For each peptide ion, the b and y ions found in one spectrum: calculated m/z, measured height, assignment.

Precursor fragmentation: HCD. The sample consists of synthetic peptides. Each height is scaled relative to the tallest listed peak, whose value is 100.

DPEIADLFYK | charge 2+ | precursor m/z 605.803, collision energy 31
147.113 = 31 "y1"
213.087 = 62 "b2"
310.176 = 34 "y2"
342.130 = 100 "b3"
378.700 = 2 "y6 2+"
455.214 = 7 "b4"
457.245 = 37 "y3"
526.251 = 3 "b5"
548.290 = 13 "y9 2+"
570.329 = 37 "y4"
641.278 = 3 "b6"
685.356 = 27 "y5"
754.362 = 4 "b7"
756.393 = 57 "y6"
869.477 = 45 "y7"
901.430 = 7 "b8"
998.519 = 33 "y8"

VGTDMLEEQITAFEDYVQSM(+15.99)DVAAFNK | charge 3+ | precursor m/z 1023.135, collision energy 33
131.081 = 1 "y2 2+"
147.113 = 27 "y1"
157.097 = 8 "b2"
240.134 = 3 "y4 2+"
258.145 = 6 "b3"
261.156 = 98 "y2"
325.187 = 10 "y6 2+"
373.172 = 18 "b4"
408.224 = 89 "y3"
456.218 = 8 "y8 2+"
479.261 = 91 "y4"
504.212 = 21 "b5"
550.298 = 100 "y5"
563.763 = 2 "y10 2+"
617.296 = 27 "b6"
649.367 = 31 "y6"
746.339 = 23 "b7"
764.394 = 27 "y7"
875.382 = 24 "b8"
911.429 = 16 "y8"
998.461 = 51 "y9"
1003.440 = 64 "b9"
1116.524 = 33 "b10"
1126.520 = 35 "y10"
1217.572 = 11 "b11"
1225.588 = 22 "y11"
1288.609 = 14 "b12"
1388.651 = 4 "y12"
1435.677 = 3 "b13"
1503.678 = 5 "y13"
1632.721 = 3 "y14"
1679.747 = 3 "b15"
1779.789 = 2 "y15"

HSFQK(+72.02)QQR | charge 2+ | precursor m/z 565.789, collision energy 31
175.119 = 19 "y1"
225.098 = 82 "b2"
303.178 = 6 "y2"
350.674 = 1 "b5 2+"
372.167 = 8 "b3"
380.209 = 2 "y5 2+"
414.704 = 1 "b6 2+"
431.236 = 10 "y3"
453.743 = 2 "y6 2+"
478.733 = 1 "b7 2+"
497.259 = 2 "y7 2+"
500.225 = 8 "b4"
631.352 = 15 "y4"
700.341 = 5 "b5"
759.411 = 28 "y5"
828.400 = 4 "b6"
906.479 = 75 "y6"
956.458 = 2 "b7"
993.511 = 100 "y7"

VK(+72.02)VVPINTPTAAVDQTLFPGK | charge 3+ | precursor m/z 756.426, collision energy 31
147.113 = 45 "y1"
204.134 = 9 "y2"
281.173 = 1 "y5 2+"
300.192 = 64 "b2"
301.187 = 100 "y3"
399.260 = 35 "b3"
411.758 = 4 "b7 2+"
448.255 = 19 "y4"
498.329 = 28 "b4"
538.293 = 5 "y10 2+"
561.332 = 8 "b10 2+"
561.340 = 8 "y5"
595.381 = 5 "b5"
596.850 = 2 "b11 2+"
662.387 = 5 "y6"
672.862 = 1 "y13 2+"
708.465 = 9 "b6"
739.417 = 20 "b14 2+"
780.407 = 3 "y15 2+"
790.446 = 1 "y7"
803.446 = 9 "b15 2+"
822.508 = 5 "b7"
885.475 = 9 "y17 2+"
905.473 = 14 "y8"
923.556 = 8 "b8"
1004.541 = 6 "y9"
1075.578 = 5 "y10"
1146.615 = 6 "y11"
1247.663 = 2 "y12"
1344.716 = 12 "y13"
1559.806 = 4 "y15"

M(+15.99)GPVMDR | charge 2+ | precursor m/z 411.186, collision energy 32
175.119 = 100 "y1"
205.064 = 39 "b2"
290.146 = 33 "y2"
302.117 = 4 "b3"
309.157 = 41 "y5 2+"
337.668 = 8 "y6 2+"
401.185 = 7 "b4"
421.186 = 62 "y3"
520.255 = 8 "y4"
617.308 = 59 "y5"
674.329 = 41 "y6"

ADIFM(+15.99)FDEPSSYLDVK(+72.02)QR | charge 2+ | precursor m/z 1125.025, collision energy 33
175.119 = 14 "y1"
187.071 = 2 "b2"
300.155 = 18 "b3"
303.178 = 10 "y2"
447.224 = 9 "b4"
503.294 = 21 "y3"
594.259 = 7 "b5"
602.362 = 31 "y4"
717.389 = 18 "y5"
741.328 = 3 "b6"
830.473 = 12 "y6"
993.536 = 8 "y7"
1080.568 = 7 "y8"
1167.600 = 8 "y9"
1264.653 = 100 "y10"
1393.696 = 26 "y11"
1508.723 = 24 "y12"
1655.791 = 22 "y13"
1802.827 = 2 "y14"

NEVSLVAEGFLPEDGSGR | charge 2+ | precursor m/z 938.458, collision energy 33
175.119 = 100 "y1"
244.093 = 96 "b2"
343.161 = 55 "b3"
376.194 = 72 "y4"
717.316 = 79 "y7"
830.400 = 34 "y8"
1163.533 = 54 "y11"
1234.570 = 59 "y12"

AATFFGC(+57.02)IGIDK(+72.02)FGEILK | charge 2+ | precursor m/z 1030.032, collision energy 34
143.081 = 27 "b2"
147.113 = 53 "y1"
244.129 = 67 "b3"
260.197 = 35 "y2"
373.281 = 22 "y3"
391.198 = 17 "b4"
559.345 = 31 "y5"
706.413 = 40 "y6"
906.529 = 50 "y7"
1021.556 = 35 "y8"
1191.662 = 100 "y10"
1304.746 = 21 "y11"

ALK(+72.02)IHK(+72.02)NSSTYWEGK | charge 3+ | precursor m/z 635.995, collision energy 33
147.113 = 83 "y1"
185.128 = 69 "b2"
204.134 = 100 "y2"
333.177 = 46 "y3"
385.245 = 62 "b3"
519.256 = 74 "y4"
682.320 = 23 "y5"
704.828 = 61 "y11 2+"
761.370 = 26 "y12 2+"
783.367 = 38 "y6"
861.428 = 86 "y13 2+"
870.399 = 33 "y7"
957.431 = 17 "y8"
1071.474 = 38 "y9"
1271.590 = 36 "y10"

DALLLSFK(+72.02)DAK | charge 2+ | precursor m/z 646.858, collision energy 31
147.113 = 38 "y1"
187.071 = 48 "b2"
218.150 = 13 "y2"
300.155 = 100 "b3"
333.177 = 23 "y3"
413.239 = 24 "b4"
440.742 = 2 "y7 2+"
497.284 = 9 "y8 2+"
533.293 = 20 "y4"
573.806 = 7 "b10 2+"
589.345 = 2 "y10 2+"
613.356 = 1 "b6"
680.361 = 8 "y5"
767.393 = 71 "y6"
880.477 = 58 "y7"
960.540 = 3 "b8"
993.562 = 30 "y8"
1106.646 = 2 "y9"
1146.604 = 11 "b10"

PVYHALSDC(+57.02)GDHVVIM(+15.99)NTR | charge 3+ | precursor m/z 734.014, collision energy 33
175.119 = 43 "y1"
197.128 = 79 "b2"
360.192 = 34 "b3"
493.266 = 31 "y8 2+"
497.251 = 33 "b4"
537.245 = 15 "y4"
568.288 = 33 "b5"
650.329 = 50 "y5"
681.372 = 19 "b6"
749.397 = 100 "y6"
848.466 = 43 "y7"
883.431 = 15 "b8"
985.525 = 18 "y8"

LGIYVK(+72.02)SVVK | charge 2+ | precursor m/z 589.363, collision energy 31
147.113 = 49 "y1"
171.113 = 39 "b2"
246.181 = 13 "y2"
284.197 = 21 "b3"
345.250 = 9 "y3"
366.237 = 2 "y6 2+"
432.282 = 26 "y4"
447.260 = 5 "b4"
447.768 = 14 "y7 2+"
516.310 = 3 "b9 2+"
546.329 = 7 "b5"
632.398 = 68 "y5"
731.466 = 100 "y6"
833.477 = 2 "b7"
894.529 = 99 "y7"
1007.614 = 7 "y8"
1064.635 = 30 "y9"

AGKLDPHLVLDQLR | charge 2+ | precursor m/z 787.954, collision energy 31
129.066 = 1 "b2"
175.119 = 27 "y1"
288.203 = 5 "y2"
370.245 = 1 "b4"
416.262 = 33 "y3"
416.737 = 1 "b8 2+"
497.296 = 41 "y8 2+"
531.289 = 14 "y4"
545.822 = 100 "y9 2+"
603.336 = 11 "y10 2+"
644.373 = 30 "y5"
659.878 = 8 "y11 2+"
719.383 = 1 "b7"
743.441 = 45 "y6"
752.436 = 1 "y13 2+"
856.525 = 53 "y7"
993.584 = 13 "y8"
1090.637 = 71 "y9"
1205.664 = 19 "y10"
1318.748 = 6 "y11"